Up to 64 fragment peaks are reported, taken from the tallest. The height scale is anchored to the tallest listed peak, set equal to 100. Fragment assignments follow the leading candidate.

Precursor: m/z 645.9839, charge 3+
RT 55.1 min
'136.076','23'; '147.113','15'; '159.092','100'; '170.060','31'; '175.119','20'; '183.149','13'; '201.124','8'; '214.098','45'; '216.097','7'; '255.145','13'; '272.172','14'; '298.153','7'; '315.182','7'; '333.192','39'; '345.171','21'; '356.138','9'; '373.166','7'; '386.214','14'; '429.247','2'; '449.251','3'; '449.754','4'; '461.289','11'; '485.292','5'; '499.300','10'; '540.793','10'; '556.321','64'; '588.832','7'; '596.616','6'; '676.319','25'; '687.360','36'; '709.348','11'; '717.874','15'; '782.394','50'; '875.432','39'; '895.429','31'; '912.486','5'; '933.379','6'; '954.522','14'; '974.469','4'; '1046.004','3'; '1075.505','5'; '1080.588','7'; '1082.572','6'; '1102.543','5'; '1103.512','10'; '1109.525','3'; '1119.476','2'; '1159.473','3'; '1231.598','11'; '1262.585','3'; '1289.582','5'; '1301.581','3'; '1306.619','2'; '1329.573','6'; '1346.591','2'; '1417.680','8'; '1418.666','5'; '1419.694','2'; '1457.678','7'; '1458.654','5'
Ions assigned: y1 (147.11), y2 (333.19), y3 (461.29), y7^2+ (429.25), y9^2+ (588.83), y11^2+ (717.87), y12^2+ (782.39), y13^2+ (875.43), b2 (373.17), b13^2+ (895.43), y2-18 (315.18), b8-17 (1159.47), a2 (345.17), Y immonium (136.08), W immonium (159.09)
Suggested sequence: WWEEERYPEGIKWK 99%
Error: -0.9 ppm
Bonds covered: 8 of 13
Protein's organism: Mus musculus
Observed mass: 1934.930 Da
Residues whose order the peaks leave open: R6-Y7, P8-I11

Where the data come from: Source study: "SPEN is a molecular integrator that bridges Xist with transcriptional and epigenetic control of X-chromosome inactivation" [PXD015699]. The analysed material came from Mus musculus. Recorded for this sample: material: nuclear extract; extract: GFP-trap immunoprecipitate. Proteolytic enzyme: trypsin. Fragment spectra were generated by HCD and measured on Q Exactive HF-X.